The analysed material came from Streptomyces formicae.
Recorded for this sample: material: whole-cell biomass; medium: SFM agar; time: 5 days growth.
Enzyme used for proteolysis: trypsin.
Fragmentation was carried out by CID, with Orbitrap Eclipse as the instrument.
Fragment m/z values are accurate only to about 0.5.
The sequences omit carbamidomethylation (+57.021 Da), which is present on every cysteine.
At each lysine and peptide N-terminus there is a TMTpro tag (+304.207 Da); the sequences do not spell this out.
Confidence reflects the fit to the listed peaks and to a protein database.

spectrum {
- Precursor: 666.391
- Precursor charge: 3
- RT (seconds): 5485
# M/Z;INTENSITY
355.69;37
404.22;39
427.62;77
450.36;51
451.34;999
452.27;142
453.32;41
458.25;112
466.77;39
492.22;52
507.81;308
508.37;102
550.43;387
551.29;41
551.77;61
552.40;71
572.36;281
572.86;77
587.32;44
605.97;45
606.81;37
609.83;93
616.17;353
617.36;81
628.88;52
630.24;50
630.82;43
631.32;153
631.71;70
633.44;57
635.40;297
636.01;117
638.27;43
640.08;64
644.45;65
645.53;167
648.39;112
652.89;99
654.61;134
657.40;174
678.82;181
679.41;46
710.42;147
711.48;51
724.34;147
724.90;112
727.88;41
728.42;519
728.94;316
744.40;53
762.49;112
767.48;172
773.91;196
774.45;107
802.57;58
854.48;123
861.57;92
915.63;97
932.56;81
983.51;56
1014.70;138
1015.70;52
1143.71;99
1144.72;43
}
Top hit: VLLGDLVESGCVK (confidence 99%)
Elemental formula: C76[13C]14H155N17[15N]4O26S; Explained intensity: 54%; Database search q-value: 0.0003; Protein: Multi-component regulatory system-2 (KY5_0537c, A0A291Q232); Taxon: Streptomyces formicae; Order not fixed by the main ion series: L2-D5
Explained peaks:
451.34 → y1
550.43 → y2
616.17 → b9²⁺
507.81 → b7²⁺
635.40 → b10-H2O²⁺
572.36 → b8²⁺
773.91 → b12²⁺
767.48 → y4
710.42 → y3
724.34 → b11²⁺
452.27 → y1 13C
1014.70 → b7
854.48 → y5
458.25 → b6²⁺
1143.71 → b8
915.63 → b6
644.45 → b10²⁺
802.57 → b5
983.51 → y6
492.22 → y6²⁺
1015.70 → b7 13C
711.48 → y3 13C
1144.72 → b8 13C
551.29 → y2 13C
404.22 → b1
355.69 → y3²⁺